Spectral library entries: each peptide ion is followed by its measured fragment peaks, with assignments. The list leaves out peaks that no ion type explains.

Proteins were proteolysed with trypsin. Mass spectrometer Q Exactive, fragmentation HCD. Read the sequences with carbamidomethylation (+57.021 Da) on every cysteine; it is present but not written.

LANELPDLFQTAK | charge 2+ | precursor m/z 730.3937
101.072,89 = immonium Q
102.055,54 = immonium E
120.081,256 = immonium F
129.103,94 = y_1-H2O
130.087,48 = y_1-NH3
147.113,103 = y_1
157.134,129 = a_2
185.128,126 = b_2
201.124,100 = y_2-NH3
299.172,140 = b_3
315.130,119 = int. ANE
319.197,44 = y_3
326.171,108 = int. LPD
339.167,57 = int. NEL-H2O
357.177,144 = int. NEL
400.220,73 = a_4
411.189,80 = b_4-NH3
428.214,266 = b_4
447.257,68 = y_4
460.248,71 = y_8^2
541.300,41 = b_5
594.321,59 = y_5
601.301,64 = int. PDLFQ
707.408,99 = y_6
901.473,45 = y_8-H2O
919.490,999 = y_8
1032.575,167 = y_9
1161.605,42 = y_10
1275.652,40 = y_11
Confidence: 0.99

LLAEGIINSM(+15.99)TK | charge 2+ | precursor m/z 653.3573
102.055,62 = immonium E
129.103,609 = y_1-H2O
130.087,231 = y_1-NH3
147.113,794 = y_1
199.181,999 = a_2
227.176,797 = b_2
258.109,99 = int. AEG
298.214,200 = b_3
371.193,120 = int. LAEG
456.282,63 = a_5
482.228,126 = y_4
484.277,76 = b_5
532.273,100 = y_5-CH4SO
596.272,281 = y_5
645.358,163 = y_6-CH4SO
709.355,459 = y_6
815.464,207 = y_8-CH4SO
822.448,93 = y_7
879.462,456 = y_8
1008.505,307 = y_9
1015.544,329 = y_10-CH4SO
1079.542,600 = y_10
Confidence: 0.99

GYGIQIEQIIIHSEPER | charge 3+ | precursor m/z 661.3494
101.071,265 = immonium Q
102.055,125 = immonium E
110.072,196 = immonium H
136.076,684 = immonium Y
143.118,669 = int. GI-CO
171.113,155 = int. GI
175.119,305 = y_1
193.097,999 = a_2
214.155,257 = int. IQ-CO
221.092,477 = b_2
225.123,113 = int. IE-H2O
240.098,192 = int. EQ-H2O
242.150,230 = int. IQ
243.133,106 = int. IE
258.109,212 = int. EQ
278.114,959 = b_3
299.172,249 = int. GIQ
353.181,109 = int. QIE-H2O
363.203,362 = a_4
371.194,374 = int. QIE
377.679,177 = y_6^2
391.199,117 = b_4
401.215,360 = y_3
434.224,111 = y_7^2
490.765,134 = y_8^2
491.266,147 = y_8^2 13C
499.251,96 = int. QIEQ
530.255,108 = y_4
547.311,126 = y_9^2
602.825,158 = y_10-NH3^2
611.330,92 = y_10^2
617.289,462 = y_5
666.852,192 = y_11-H2O^2
667.343,108 = y_11-NH3^2
675.854,379 = y_11^2
732.399,479 = y_12^2
754.348,878 = y_6
787.423,343 = y_13-H2O^2
787.917,618 = y_13-NH3^2
796.425,444 = y_13^2
867.433,732 = y_7
881.480,170 = y_15^2
881.982,209 = y_15^2 13C
980.517,710 = y_8
1093.601,232 = y_9
1221.656,203 = y_10
1350.708,248 = y_11
Confidence: 0.99